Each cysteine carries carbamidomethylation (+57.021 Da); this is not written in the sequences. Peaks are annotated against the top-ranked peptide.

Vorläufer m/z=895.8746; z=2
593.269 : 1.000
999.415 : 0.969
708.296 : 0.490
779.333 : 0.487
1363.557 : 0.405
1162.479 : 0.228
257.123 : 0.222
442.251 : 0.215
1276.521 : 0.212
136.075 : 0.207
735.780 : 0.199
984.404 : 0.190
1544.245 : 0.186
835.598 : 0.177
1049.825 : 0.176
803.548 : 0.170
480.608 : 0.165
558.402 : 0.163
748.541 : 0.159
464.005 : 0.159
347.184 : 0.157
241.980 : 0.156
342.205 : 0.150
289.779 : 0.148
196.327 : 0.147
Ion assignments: 136.08 imm(Y), 257.12 internal-AGQ, 593.27 y5, 708.30 y6, 779.33 y7, 999.42 y9, 1162.48 y10, 1276.52 y11, 1363.56 y12
Call: GNAGQSNYGYAN[+0.9840]SAMER - 0.90
Mass error: +1.2 ppm; Intensity explained: 61%; Protein: Fatty acid synthase (FASN, A0A671VFH0); Location: 2052-2068; Taxon: Sparus aurata; Precursor neutral mass: 1789.735 Da

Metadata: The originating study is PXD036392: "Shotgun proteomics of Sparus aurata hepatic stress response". The sample is from Sparus aurata. Cleavage enzyme: trypsin. MS/MS acquired on Q Exactive.